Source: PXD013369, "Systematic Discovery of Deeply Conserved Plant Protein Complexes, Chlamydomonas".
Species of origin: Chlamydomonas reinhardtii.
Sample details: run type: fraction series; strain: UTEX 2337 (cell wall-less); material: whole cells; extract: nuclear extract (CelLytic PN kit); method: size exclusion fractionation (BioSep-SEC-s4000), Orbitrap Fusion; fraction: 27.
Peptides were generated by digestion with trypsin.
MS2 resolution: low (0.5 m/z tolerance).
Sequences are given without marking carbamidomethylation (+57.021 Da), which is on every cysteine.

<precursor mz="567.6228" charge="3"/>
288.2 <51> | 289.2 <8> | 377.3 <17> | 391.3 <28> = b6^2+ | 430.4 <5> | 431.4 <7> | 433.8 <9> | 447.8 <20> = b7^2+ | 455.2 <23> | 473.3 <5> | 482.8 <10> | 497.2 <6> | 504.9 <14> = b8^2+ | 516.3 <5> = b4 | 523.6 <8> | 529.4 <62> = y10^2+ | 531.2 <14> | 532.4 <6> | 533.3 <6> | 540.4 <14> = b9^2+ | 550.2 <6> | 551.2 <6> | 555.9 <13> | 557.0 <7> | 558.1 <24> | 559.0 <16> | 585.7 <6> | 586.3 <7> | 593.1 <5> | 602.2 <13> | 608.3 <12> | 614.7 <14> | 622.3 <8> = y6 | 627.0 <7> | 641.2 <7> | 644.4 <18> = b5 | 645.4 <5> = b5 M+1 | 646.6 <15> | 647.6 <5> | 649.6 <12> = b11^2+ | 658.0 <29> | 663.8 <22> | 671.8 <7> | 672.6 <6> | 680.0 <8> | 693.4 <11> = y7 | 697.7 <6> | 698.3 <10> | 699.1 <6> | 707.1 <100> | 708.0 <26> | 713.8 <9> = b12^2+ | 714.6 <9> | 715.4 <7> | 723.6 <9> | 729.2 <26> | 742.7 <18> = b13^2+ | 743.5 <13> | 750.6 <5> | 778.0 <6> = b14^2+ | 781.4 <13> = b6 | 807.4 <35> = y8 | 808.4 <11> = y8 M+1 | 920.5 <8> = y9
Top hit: DRIMQHLNAAFEGAK
ID confidence: high
Elemental formula: C73H117N23O22S
Calculated mass: 1699.8464 Da
Precursor error: +0.1 ppm
Matched intensity: 32%
Taxon: Chlamydomonas reinhardtii
Neutral mass: 1699.847 Da
Order taken from the database: D1-M4, A10-F11